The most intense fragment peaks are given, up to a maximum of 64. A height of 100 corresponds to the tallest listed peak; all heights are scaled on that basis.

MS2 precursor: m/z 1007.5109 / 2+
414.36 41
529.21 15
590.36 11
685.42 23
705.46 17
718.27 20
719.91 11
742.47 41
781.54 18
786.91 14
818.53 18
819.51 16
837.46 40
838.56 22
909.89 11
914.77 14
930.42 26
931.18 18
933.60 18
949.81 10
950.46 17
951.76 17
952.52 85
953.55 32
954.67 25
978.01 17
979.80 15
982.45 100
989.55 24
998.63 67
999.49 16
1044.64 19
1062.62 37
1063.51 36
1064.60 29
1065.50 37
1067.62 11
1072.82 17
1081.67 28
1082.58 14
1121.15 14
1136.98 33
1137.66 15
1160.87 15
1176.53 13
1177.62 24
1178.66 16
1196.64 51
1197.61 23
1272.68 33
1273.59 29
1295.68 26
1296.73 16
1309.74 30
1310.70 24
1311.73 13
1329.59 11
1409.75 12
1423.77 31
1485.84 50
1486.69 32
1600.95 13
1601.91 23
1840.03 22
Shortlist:
1. DAELYLLDEPIGGVDPAAR | 99%
Theoretical neutral mass: 2013.0055 Da; Precursor error: +0.9 ppm; Matched intensity: 49%; Cleavages seen: 10 of 18; Observed mass: 2013.007 Da
Marked peaks:
414.36 41 y4
529.21 15 y5
590.36 11 n/a
685.42 23 y7
705.46 17 b6
718.27 20 n/a
719.91 11 n/a
742.47 41 y8
781.54 18 n/a
786.91 14 n/a
818.53 18 b7
819.51 16 n/a
837.46 40 n/a
838.56 22 n/a
909.89 11 n/a
914.77 14 y17^2
930.42 26 n/a
931.18 18 n/a
933.60 18 b8
949.81 10 n/a
950.46 17 n/a
951.76 17 n/a
952.52 85 y10
953.55 32 y10 M+1
954.67 25 n/a
978.01 17 n/a
979.80 15 n/a
982.45 100 n/a
989.55 24 n/a
998.63 67 parent-H2O^2
999.49 16 n/a
1044.64 19 b9-H2O
1062.62 37 b9
1063.51 36 n/a
1064.60 29 n/a
1065.50 37 n/a
1067.62 11 n/a
1072.82 17 n/a
1081.67 28 y11
1082.58 14 y11 M+1
1121.15 14 n/a
1136.98 33 n/a
1137.66 15 n/a
1160.87 15 n/a
1176.53 13 n/a
1177.62 24 n/a
1178.66 16 n/a
1196.64 51 y12
1197.61 23 y12 M+1
1272.68 33 b11
1273.59 29 b11 M+1
1295.68 26 n/a
1296.73 16 n/a
1309.74 30 y13
1310.70 24 y13 M+1
1311.73 13 n/a
1329.59 11 b12
1409.75 12 n/a
1423.77 31 n/a
1485.84 50 b14
1486.69 32 b14 M+1
1600.95 13 b15
1601.91 23 n/a
1840.03 22 b18

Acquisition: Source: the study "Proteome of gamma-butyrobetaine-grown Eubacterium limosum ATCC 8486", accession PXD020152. The sample material stems from Eubacterium limosum. Recorded for this sample: strain: ATCC 8486; genome: CP019962.1; material: cells; treatment: gamma-butyrobetaine as growth substrate; dose: 50 mM; medium: defined anaerobic low salt medium. The peptides result from digestion with trypsin. Acquired on Orbitrap Fusion. Fragment masses are of low resolution, good to about 0.5 m/z.